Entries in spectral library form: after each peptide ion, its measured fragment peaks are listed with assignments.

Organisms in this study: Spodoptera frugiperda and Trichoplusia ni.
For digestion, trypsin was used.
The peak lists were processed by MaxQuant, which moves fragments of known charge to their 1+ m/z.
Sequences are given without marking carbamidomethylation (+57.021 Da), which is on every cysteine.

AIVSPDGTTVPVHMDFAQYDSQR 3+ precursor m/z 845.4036
```text
* 129.0640;13
* 147.4240;19
* 157.1341;207 (a2+)
* 175.1187;22 (y1+)
* 185.0907;19 (SP internal)
* 185.1289;209 (b2+)
* 187.1078;39 (VS internal)
* 188.3984;20
* 205.7385;19
* 213.0858;34 (PD internal)
* 284.1974;44 (b3+)
* 334.1873;20 (PVH internal)
* 369.7868;26
* 371.1559;22 (PDGT internal)
* 372.2257;151
* 390.2111;91 (y3+)
* 454.1996;21
* 553.2657;33
* 580.2479;25
* 640.2980;26
* 700.2975;28
* 782.2479;24
* 828.3976;128
* 863.6371;24
* 976.4503;42 (y17++)
* 1014.4641;73 (y8+)
* 1033.9493;25
* 1124.5770;21
* 1129.4930;140 (y9+)
* 1260.5356;165 (y10+)
* 1262.5146;27
* 1305.5481;21
* 1397.5811;41
* 1397.5968;206 (y11+)
* 1593.7043;1000 (y13+)
* 1647.7467;24
* 1874.1128;23
* 1989.7841;40
* 2163.9778;148 (y19+)
```
Probability correct: 99%

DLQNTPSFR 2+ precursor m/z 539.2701
```text
* 129.1022;54
* 141.1025;21
* 171.0766;73
* 175.1193;151 (y1+)
* 183.1128;39
* 184.0716;33
* 201.1236;845 (a2+)
* 216.0986;21 (NT internal)
* 226.0829;46
* 227.0485;47
* 229.1189;205 (b2+)
* 234.0900;67
* 239.1146;38
* 240.1353;75
* 242.1512;35 (LQ internal)
* 243.1079;65 (QN internal)
* 246.1450;67
* 255.1085;66
* 262.0862;119
* 270.1450;80
* 273.1215;73
* 299.0623;56
* 300.0630;86
* 301.0585;173
* 322.1886;21 (y2+)
* 327.1303;21
* 341.1818;47
* 344.1575;20 (QNT internal)
* 357.1766;64 (b3+)
* 407.2055;21
* 407.6975;156
* 408.1927;92
* 409.2210;67 (y3+)
* 418.0347;78
* 434.2032;62
* 489.2480;73 (y4-NH3+)
* 506.2726;822 (y4+)
* 563.2335;95
* 572.2739;35 (b5+)
* 604.3024;43
* 607.3216;340 (y5+)
* 662.3085;207
* 687.3099;42
* 691.3376;207
* 703.3533;128 (y6-H2O+)
* 704.3403;183 (y6-NH3+)
* 721.3636;1000 (y6+)
* 799.3693;86
* 799.3754;238
* 804.4236;74
* 814.3842;40
* 815.3723;53
* 831.4097;311 (y7-H2O+)
* 831.4212;68
* 832.3962;321 (y7-NH3+)
* 835.3954;38
* 849.4232;639 (y7+)
* 900.4191;460
* 972.4932;46
* 973.4829;45
* 1013.5007;72
* 1084.5416;272
* 1252.6313;226
* 1353.6776;130
```
Probability correct: 99%

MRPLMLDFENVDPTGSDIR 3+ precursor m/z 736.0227
```text
* 120.0807;89 (F immonium)
* 123.5141;40
* 129.1331;47
* 131.3842;42
* 136.0752;52
* 140.5166;44
* 148.7730;46
* 168.3703;47
* 211.5455;47
* 235.1101;67
* 288.1502;66 (b2+)
* 288.2047;358 (y2+)
* 350.5016;52
* 392.1839;86
* 417.7783;63
* 495.1486;65
* 629.3281;85 (b5+)
* 648.3337;73 (y6+)
* 702.3917;101
* 745.3861;1000 (y7+)
* 820.4556;91
* 857.4360;360 (b7+)
* 860.4151;216 (y8+)
* 1133.5573;103 (b9+)
* 1206.6350;65
* 1247.5950;231 (b10+)
* 1461.7144;106
* 1754.4509;64
```
Probability correct: 99%

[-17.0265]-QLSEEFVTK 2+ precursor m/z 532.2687
```text
* 120.0810;441 (F immonium)
* 122.9119;85
* 123.2609;81
* 129.1022;560 (y1-H2O+)
* 130.0859;123 (y1-NH3+)
* 136.0756;126
* 140.9321;102
* 147.1129;452 (y1+)
* 147.3923;312
* 147.4144;451
* 147.4272;108
* 173.1292;136
* 189.0870;460 (SE-CO internal)
* 197.1287;706 (a2+)
* 199.0711;227 (SE-H2O internal)
* 217.0819;567 (SE internal)
* 248.1602;1000 (y2+)
* 304.4773;121
* 312.1576;156 (b3+)
* 346.1249;263 (SEE internal)
* 347.2296;202 (y3+)
* 352.4508;108
* 410.2302;136
* 494.2989;601 (y4+)
* 508.2433;228
* 623.3471;927 (y5+)
* 734.3770;160 (y6-H2O+)
* 752.3767;145 (y6+)
* 839.4161;256 (y7+)
* 840.3991;127
```
Probability correct: 99%

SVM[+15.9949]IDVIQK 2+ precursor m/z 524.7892
```text
* 120.0811;87
* 129.1022;115 (y1-H2O+)
* 130.0862;95 (y1-NH3+)
* 131.4957;43
* 136.0750;63
* 144.7682;41
* 147.1127;209 (y1+)
* 159.1131;1000 (a2+)
* 180.1942;55
* 183.1491;202
* 187.1085;176 (b2+)
* 197.1287;59
* 199.0732;50
* 211.1438;91
* 233.1328;197 (M[+15.9949]I-CO internal)
* 258.1457;116 (y2-NH3+)
* 261.1264;85 (M[+15.9949]I internal)
* 275.1715;117 (y2+)
* 316.3662;60
* 334.1452;209 (b3+)
* 449.2893;59
* 475.2226;63 (VM[+15.9949]ID internal)
* 487.3180;68 (y4+)
* 492.7945;63 (p-CH4SO++)
* 563.8396;63
* 602.3486;295 (y5+)
* 715.4396;356 (y6+)
* 741.3438;114
* 798.4716;611 (y7-CH4SO+)
* 840.4141;95
* 862.4742;427 (y7+)
```
Probability correct: 99%

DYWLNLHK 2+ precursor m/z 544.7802
```text
* 120.0806;44
* 129.1023;25 (y1-H2O+)
* 130.0865;21 (y1-NH3+)
* 132.0815;15
* 136.0758;97 (Y immonium)
* 147.1131;85 (y1+)
* 157.1342;14
* 159.0919;576 (W immonium)
* 165.0701;14
* 173.7665;11
* 175.1189;15
* 185.1284;19
* 187.0874;16
* 187.1451;22
* 191.0821;51
* 206.0824;18
* 218.1509;15
* 228.1355;17 (LN internal)
* 233.0924;24
* 243.1074;14
* 248.1523;15
* 251.1026;1000 (a2+)
* 251.1478;31
* 255.1507;20
* 266.1607;89 (y2-H2O+)
* 272.1756;48
* 279.0977;76 (b2+)
* 284.1725;184 (y2+)
* 322.1542;14
* 365.1935;49 (NLH internal)
* 388.7101;14
* 397.2620;34
* 414.2144;41 (WLN internal)
* 450.2849;18
* 465.1776;59 (b3+)
* 478.2769;48 (LNLH internal)
* 487.2666;21 (y7++)
* 492.2596;22
* 494.2776;18 (y4-NH3+)
* 496.2875;14
* 511.2995;238 (y4+)
* 605.2832;22
* 606.3710;37
* 607.3589;18 (y5-NH3+)
* 619.3433;16
* 624.3830;564 (y5+)
* 636.3694;43
* 638.3470;15
* 638.8380;15
* 664.3575;87
* 682.3651;26
* 785.6751;14
* 791.3630;70
* 792.4536;16
* 793.4321;84 (y6-NH3+)
* 793.4413;48
* 810.4602;919 (y6+)
* 909.4094;15
```
Probability correct: 99%